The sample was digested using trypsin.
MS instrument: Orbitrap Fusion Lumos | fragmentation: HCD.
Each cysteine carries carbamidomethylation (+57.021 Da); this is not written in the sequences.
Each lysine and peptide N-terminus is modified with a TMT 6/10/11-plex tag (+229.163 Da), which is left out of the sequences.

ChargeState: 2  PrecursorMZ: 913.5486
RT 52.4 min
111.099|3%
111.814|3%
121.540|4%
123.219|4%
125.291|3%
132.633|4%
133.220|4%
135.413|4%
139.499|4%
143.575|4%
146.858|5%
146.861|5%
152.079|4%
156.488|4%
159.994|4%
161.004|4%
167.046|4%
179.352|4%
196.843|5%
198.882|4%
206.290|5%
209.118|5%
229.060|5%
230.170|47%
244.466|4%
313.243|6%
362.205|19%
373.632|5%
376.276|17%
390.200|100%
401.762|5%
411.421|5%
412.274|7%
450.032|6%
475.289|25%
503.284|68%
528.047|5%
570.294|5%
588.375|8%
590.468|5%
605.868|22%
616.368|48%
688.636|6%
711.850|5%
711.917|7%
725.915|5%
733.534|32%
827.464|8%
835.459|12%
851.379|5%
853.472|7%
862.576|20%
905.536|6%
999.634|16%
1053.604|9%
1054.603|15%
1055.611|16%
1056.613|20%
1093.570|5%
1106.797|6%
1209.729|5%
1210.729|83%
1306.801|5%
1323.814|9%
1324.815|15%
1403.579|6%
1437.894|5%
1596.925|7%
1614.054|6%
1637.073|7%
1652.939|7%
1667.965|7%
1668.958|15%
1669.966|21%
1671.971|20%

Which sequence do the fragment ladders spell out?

The precursor m/z of 913.5486 at charge 2+ translates to a neutral mass of 1825.083 Da.

Take water plus a proton (19.018) as the start and read the y series from the C-terminus:
y1 376.276: +357.258 = K(+229.16)
y2 733.534: +357.258 = K(+229.16)
y3 862.576: +129.042 = E
y4 999.634: +137.058 = H
y6 1210.729: +211.095 = a gap, perhaps N + P
y7 1323.814: +113.085 = L/I
The last y ion falls 502.28 short of MH+, which corresponds to a gap, perhaps C(+57.02) + L/I, or S + W, after taking off the terminal +229.16

b ladder from the N-terminus, baseline proton = 1.007:
b1 390.200: +389.193 = C(+57.02) with the terminal +229.16
b2 503.284: +113.084 = L/I
b3 616.368: +113.084 = L/I
b5 827.464: +211.096 = a gap, perhaps N + P
b7 1093.570: +266.106 = a gap, perhaps E + H
Last b ion to MH+ minus water: 714.51 = tentatively K(+229.16) + K(+229.16)

Partial sequence: CLL<211.096>HEKK. L = Leu or Ile.

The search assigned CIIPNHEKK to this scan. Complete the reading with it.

PN accounts for the 211.096 gap (calc. 211.096).
Calculated mass 1825.085 Da; observed 1825.083 Da.

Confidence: 99%
Annotated peaks: 390.200 [b1]; 1210.729 [y6]; 503.284 [b2]; 616.368 [b3]; 230.170 [whole tag]; 733.534 [y2]; 475.289 [a2]; 605.868 [y6++]; 862.576 [y3]; 362.205 [a1]; 376.276 [y1]; 999.634 [y4]; 1324.815 [y7 iso1]; 835.459 [internal PNHEK]; 1323.814 [y7]; 588.375 [a3]; 827.464 [b5]; 1093.570 [b7]; 725.915 [b8++]